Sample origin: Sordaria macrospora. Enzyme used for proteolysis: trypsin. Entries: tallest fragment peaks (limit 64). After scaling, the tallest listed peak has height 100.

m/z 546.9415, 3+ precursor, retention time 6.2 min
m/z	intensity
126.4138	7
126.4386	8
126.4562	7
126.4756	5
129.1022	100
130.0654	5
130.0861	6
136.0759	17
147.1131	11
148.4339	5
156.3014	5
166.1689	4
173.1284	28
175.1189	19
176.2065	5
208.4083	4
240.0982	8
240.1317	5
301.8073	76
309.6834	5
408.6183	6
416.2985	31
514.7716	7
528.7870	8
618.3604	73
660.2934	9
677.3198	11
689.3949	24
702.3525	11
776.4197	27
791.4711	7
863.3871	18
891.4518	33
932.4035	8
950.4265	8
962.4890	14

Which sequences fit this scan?
KYQQEADSASDKLR [high]

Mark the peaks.
136.0759 immonium Y; 175.1189 y1; 309.6834 y5(2+); 416.2985 y3; 618.3604 y5; 660.2934 b5-NH3; 677.3198 b5; 689.3949 y6; 776.4197 y7; 863.3871 b7; 891.4518 y8; 932.4035 b8-H2O; 950.4265 b8; 962.4890 y9

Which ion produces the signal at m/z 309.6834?
The peak at m/z 309.6834 is y5(2+): the last 5 residues (SDKLR), charge 2+.